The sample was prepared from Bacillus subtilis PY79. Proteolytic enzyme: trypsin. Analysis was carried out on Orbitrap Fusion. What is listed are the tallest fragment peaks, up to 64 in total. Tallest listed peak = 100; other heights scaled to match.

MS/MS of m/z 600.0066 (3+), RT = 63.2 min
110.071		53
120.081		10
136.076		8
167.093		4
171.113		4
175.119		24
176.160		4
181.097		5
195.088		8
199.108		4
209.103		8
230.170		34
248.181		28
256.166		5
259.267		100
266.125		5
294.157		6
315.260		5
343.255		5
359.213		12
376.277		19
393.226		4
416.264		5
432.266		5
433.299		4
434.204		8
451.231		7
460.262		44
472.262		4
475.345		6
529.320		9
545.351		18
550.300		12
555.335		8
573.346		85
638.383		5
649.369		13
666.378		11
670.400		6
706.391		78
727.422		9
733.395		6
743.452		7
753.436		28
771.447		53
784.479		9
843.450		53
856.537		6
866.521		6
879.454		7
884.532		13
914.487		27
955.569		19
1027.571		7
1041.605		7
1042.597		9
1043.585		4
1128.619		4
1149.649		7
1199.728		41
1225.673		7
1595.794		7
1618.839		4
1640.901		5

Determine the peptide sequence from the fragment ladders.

The precursor has m/z 600.0066 and charge 3+, which gives a neutral mass of 1796.998 Da.

y-ion ladder, read starting at the C-terminus, from H2O plus a proton (19.018):
y1 175.119: +156.101 = R
y3 451.231: +276.112 = possibly E + F
y4 550.300: +99.069 = V
y5 649.369: +99.069 = V
y6 706.391: +57.022 = G
y7 843.450: +137.059 = H
y8 914.487: +71.037 = A
y9 1027.571: +113.084 = L/I
y10 1128.619: +101.048 = T
y11 1225.673: +97.054 = P
Delta mass, final y ion to intact peptide (MH+): 572.33 = a gap, not read here

From the N-terminus, the b series, with one proton (1.007) as its origin:
b1 359.213: +358.206 = E with the terminal +229.16
b2 460.262: +101.049 = T
b3 573.346: +113.084 = L/I
b4 670.400: +97.054 = P
b5 771.447: +101.047 = T
b6 884.532: +113.085 = L/I
b7 955.569: +71.037 = A
b9 1149.649: +194.080 = possibly G + H

Putting the steps together: (tmt)-ETLPTLAHGVV<gap 276.112>R. This is not a full sequence. Leu and Ile weigh the same, so both are written L.

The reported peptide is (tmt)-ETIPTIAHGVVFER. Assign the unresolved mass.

276.112 Da is FE, whose residues add up to 276.111.
Calculated mass 1796.999 Da; observed 1796.998 Da.

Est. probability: 0.99
Annotation: 175.119 is y1, 451.231 is y3, 550.300 is y4, 649.369 is y5, 706.391 is y6, 843.450 is y7, 914.487 is y8, 1027.571 is y9, 1128.619 is y10, 1225.673 is y11, 359.213 is b1, 460.262 is b2, 573.346 is b3, 670.400 is b4, 771.447 is b5, 884.532 is b6, 955.569 is b7, 1149.649 is b9, 434.204 is y3-NH3, 555.335 is b3-H2O, 753.436 is b5-H2O, 866.521 is b6-H2O, 432.266 is a2, 545.351 is a3, 743.452 is a5, 856.537 is a6, 167.093 is internal HG-CO, 171.113 is internal PT-CO, 181.097 is internal PT-H2O, 195.088 is internal HG, 199.108 is internal PT, 209.103 is internal AH, 256.166 is internal GVV, 266.125 is internal AHG, 294.157 is internal HGV, 393.226 is internal HGVV, 110.071 is imm H, 120.081 is imm F, 230.170 is tag ion